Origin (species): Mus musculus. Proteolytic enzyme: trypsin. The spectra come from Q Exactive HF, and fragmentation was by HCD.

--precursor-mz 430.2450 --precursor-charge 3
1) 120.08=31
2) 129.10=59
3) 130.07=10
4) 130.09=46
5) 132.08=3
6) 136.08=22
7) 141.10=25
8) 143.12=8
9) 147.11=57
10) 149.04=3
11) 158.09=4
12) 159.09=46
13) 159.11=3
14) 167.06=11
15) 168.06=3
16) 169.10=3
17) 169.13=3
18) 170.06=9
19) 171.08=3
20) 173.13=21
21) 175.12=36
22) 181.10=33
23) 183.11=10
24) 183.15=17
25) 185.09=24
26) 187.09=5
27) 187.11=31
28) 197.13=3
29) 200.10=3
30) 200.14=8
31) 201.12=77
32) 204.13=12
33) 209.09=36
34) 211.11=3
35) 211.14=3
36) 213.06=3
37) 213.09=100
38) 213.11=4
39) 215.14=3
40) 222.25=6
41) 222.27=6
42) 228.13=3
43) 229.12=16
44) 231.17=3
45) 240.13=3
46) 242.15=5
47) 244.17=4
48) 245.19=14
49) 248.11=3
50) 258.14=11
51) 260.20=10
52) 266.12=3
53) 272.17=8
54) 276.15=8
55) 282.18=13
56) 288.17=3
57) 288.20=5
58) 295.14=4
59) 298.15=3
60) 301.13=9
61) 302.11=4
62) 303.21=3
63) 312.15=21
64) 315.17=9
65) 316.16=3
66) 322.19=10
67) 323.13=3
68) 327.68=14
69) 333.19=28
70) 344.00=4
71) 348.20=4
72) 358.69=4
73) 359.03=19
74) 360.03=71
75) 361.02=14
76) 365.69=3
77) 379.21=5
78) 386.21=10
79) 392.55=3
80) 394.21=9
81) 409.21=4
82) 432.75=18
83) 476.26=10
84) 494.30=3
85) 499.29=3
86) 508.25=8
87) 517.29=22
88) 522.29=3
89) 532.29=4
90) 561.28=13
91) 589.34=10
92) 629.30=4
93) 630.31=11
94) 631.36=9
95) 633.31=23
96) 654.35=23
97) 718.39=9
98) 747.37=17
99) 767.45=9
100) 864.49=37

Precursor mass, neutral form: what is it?
Computed: 1287.713 Da. Method: (m/z − 1.00728) × 3.

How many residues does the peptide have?
Residue count: 12.

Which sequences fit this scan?
IPDVPLHGALEK, probability 99%

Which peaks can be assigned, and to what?
y1-H2O+ 129.10
y1+ 147.11
y1-NH3+ 130.09
y8+ 864.49
y6+ 654.35
y5+ 517.29
y8++ 432.75
a2+ 183.15
y6++ 327.68
y2-H2O+ 258.14
y2+ 276.15
y11+++ 392.55
b2+ 211.14
a5+ 494.30
y5-H2O+ 499.29
b5+ 522.29